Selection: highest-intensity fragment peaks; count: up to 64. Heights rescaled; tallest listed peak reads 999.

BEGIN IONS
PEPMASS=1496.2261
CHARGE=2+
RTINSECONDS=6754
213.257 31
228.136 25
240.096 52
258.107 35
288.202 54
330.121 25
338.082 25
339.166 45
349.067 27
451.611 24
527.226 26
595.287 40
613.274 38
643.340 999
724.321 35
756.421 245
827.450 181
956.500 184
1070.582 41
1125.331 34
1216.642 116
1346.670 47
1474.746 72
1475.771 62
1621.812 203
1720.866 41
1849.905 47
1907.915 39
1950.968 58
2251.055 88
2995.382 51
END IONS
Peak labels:
288.20: y2
643.34: y5
756.42: y6
827.45: y7
956.50: y8
1216.64: y10
258.11: b2
240.10: b2-H2O
339.17: b3-H2O
595.29: b5-H2O
724.32: b6-H2O
Hits:
- EQVQQEGENTEVFQEFLEALPEELR [90%]
Mods: none
Error: +7.7 ppm
Matched intensity: 66%
From protein: HECT-type E3 ubiquitin transferase (SMACR_06263, A0A8S8ZDN5)
Position in protein: 2912-2936
Taxon: Sordaria macrospora
Residues the ladder does not order: E1-Q2, V3-E15, F16-L17, P21-E23, L24-R25

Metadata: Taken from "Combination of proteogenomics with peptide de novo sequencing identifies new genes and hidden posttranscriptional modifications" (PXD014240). The material is from Sordaria macrospora. Sample conditions: strain: R19027 (wild type); genotype: wild type; genome: PRJNA391581; material: mycelium; time: 7 days; medium: BMM liquid medium; method: trypsin digestion, pH 8. Digested with trypsin.